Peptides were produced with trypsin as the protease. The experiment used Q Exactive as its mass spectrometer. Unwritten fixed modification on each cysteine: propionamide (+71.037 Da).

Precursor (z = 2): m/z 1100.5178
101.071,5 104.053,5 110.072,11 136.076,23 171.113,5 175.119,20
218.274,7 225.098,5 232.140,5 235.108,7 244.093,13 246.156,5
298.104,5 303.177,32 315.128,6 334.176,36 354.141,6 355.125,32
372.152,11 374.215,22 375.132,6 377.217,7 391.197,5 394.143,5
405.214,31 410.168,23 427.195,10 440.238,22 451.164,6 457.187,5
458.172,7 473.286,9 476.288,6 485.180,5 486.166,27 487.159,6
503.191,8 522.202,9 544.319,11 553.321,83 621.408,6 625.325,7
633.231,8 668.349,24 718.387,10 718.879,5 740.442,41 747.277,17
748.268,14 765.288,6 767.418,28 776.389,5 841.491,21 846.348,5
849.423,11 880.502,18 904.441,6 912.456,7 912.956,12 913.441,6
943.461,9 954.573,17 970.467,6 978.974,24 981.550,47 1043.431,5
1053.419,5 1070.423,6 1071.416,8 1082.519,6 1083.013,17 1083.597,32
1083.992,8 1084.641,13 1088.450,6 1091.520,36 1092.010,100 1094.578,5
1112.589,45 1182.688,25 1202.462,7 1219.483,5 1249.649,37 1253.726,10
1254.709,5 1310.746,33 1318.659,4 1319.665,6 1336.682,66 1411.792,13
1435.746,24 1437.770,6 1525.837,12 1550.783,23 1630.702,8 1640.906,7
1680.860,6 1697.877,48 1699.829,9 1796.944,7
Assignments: precursor-NH3²⁺ at 1092.010 | y5 at 553.321 | y12 at 1336.682 | y9 at 981.550 | y10 at 1112.589 | y11 at 1249.649 | precursor-H2O²⁺ at 1091.520 | b4-NH3 at 355.125 | y3 at 303.177 | y7 at 767.418 | b5-NH3 at 486.166 | y18²⁺ at 978.974 | y13 at 1435.746 | y6 at 668.349 | y14 at 1550.783 | y4 at 440.238 | y1 at 175.119 | y8 at 880.502 | b7-H2O at 747.277 | b7-NH3 at 748.268 | b2 at 244.093 | y15²⁺ at 849.423 | b4 at 372.152 | imm. H at 110.072 | y17²⁺ at 943.461 | b15-NH3 at 1630.702 | b6-NH3 at 633.231 | b10-NH3 at 1071.416 | b5 at 503.191 | y11²⁺ at 625.325 | b11-NH3 at 1202.462 | DAGM internal at 375.132 | b3 at 315.128 | b7 at 765.288 | b10 at 1088.450 | b4-H2O at 354.141 | y18-NH3²⁺ at 970.467 | y12-NH3 at 1319.665 | GMFD internal at 451.164 | MFD internal at 394.143 | imm. M at 104.053 | b5-H2O at 485.180 | b8-H2O at 846.348 | b3-NH3 at 298.104 | y10-H2O at 1094.578 | y2 at 246.156 | SH internal at 225.098 | SHMT internal at 457.187 | b11 at 1219.483 | a1 at 101.071 | y12-H2O at 1318.659
Candidate peptides:
#1 QDAGMFDVSHMTIVDLHGAR: 99%
Modified residues: none
Mass error: +0.4 ppm
Intensity explained: 59%
Bonds covered: 18 of 19
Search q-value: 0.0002
Probably mixed in: GIYAVGDNTGAVELTPVAVAAGR, charge 2, m/z 1101.09; its peaks: b2 at 171.113 | y2 at 232.140 | b3 at 334.176 | y4 at 374.215 | b4 at 405.214 | y5 at 473.286 | y6 at 544.319 | y8 at 740.442 | y9 at 841.491 | y10 at 954.573 | y12 at 1182.688 | y13 at 1253.726 | y14 at 1310.746 | y15 at 1411.792 | y16 at 1525.837 | y18 at 1697.877 | y19 at 1796.944